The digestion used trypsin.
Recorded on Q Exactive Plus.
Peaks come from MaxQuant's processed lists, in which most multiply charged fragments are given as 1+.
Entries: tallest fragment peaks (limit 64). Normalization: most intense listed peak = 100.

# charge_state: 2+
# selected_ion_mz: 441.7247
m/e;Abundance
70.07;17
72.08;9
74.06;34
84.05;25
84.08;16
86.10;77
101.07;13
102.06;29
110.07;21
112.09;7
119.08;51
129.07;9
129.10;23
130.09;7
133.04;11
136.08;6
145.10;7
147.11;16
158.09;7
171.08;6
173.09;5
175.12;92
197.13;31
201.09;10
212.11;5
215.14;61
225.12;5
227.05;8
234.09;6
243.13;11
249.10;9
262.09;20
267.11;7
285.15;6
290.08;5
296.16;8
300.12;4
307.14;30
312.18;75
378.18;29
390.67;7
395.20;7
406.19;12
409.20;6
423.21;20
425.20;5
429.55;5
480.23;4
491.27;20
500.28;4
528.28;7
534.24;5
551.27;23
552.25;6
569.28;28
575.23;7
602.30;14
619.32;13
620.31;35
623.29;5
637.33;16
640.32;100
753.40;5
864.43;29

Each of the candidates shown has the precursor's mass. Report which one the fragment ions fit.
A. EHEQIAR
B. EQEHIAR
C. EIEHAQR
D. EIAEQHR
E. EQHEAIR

Pick D, EIAEQHR. Count the b and y ions that match: 3 for A, 2 for B, 4 for C, 7 for D and 2 for E.

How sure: almost certain, 98%
Peak labels: y1 +R = 175.12, y2 +H = 312.18, y4 +EQ = 569.28, y4(2+) = 285.15, y5 +A = 640.32, y6 +I = 753.40, b2 +EI = 243.13, y1-17 = 158.09, y3-17 = 423.21, y4-18 = 551.27, y5-17 = 623.29, b2-18 = 225.12, b3-18 = 296.16, b4-18 = 425.20, a1 = 102.06, a2 = 215.14, internal AE-28 = 173.09, internal AE = 201.09, Imm-E-18 = 84.05, Imm-L/I = 86.10, Imm-Q = 101.07, Imm-H = 110.07, Imm-R-17 = 112.09